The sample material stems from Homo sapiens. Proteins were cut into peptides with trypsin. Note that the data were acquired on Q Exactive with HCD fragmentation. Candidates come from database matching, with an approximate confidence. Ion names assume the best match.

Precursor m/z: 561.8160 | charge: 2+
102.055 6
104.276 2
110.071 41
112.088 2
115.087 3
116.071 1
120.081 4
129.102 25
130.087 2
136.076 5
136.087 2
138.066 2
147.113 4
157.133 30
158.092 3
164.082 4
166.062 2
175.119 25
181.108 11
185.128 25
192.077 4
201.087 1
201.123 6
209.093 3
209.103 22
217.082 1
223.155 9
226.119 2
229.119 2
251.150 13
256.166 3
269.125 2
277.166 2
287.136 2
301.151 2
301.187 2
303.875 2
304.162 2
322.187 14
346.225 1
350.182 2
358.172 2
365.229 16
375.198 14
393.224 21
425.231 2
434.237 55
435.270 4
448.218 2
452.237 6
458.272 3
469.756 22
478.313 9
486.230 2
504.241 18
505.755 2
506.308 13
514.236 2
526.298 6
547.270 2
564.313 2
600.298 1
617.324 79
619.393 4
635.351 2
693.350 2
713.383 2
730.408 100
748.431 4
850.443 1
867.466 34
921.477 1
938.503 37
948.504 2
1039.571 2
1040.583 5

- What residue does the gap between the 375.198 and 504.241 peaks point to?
  The spacing comes out at 129.043. That corresponds to glutamate (E), residue mass 129.043.

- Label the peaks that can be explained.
  - y1, 175.119
- y2, 304.162
- y3, 375.198
- y4, 504.241
- y5, 617.324
- y6, 730.408
- y7, 867.466
- y7^2+, 434.237
- y8, 938.503
- y8^2+, 469.756
- y9^2+, 526.298
- b2, 185.128
- b3, 256.166
- b4, 393.224
- b5, 506.308
- b6, 619.393
- b7, 748.431
- y1-17, 158.092
- y2-17, 287.136
- y3-17, 358.172
- y4-18, 486.230
- y5-17, 600.298
- y6-17, 713.383
- y7-17, 850.443
- y7-18^2+, 425.231
- y8-17, 921.477
- a2, 157.133
- a4, 365.229
- a5, 478.313
- internal AH-28, 181.108
- internal EA, 201.087
- internal AH, 209.103
- internal HL-28, 223.155
- internal HL, 251.150
- internal LAH, 322.187
- internal LAHL, 435.270
- immonium E, 102.055
- immonium H, 110.071
- immonium R-17, 112.088

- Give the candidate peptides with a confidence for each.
  1. ALAHLLEAER - 99%

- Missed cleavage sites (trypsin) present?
  Missed sites: 0.

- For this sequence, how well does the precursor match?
  The m/z calculates to 561.8169, so the error is -1.7 ppm.

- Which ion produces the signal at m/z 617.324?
  The ion at m/z 617.324 is y5, corresponding to the last 5 residues (LEAER), charge 1+.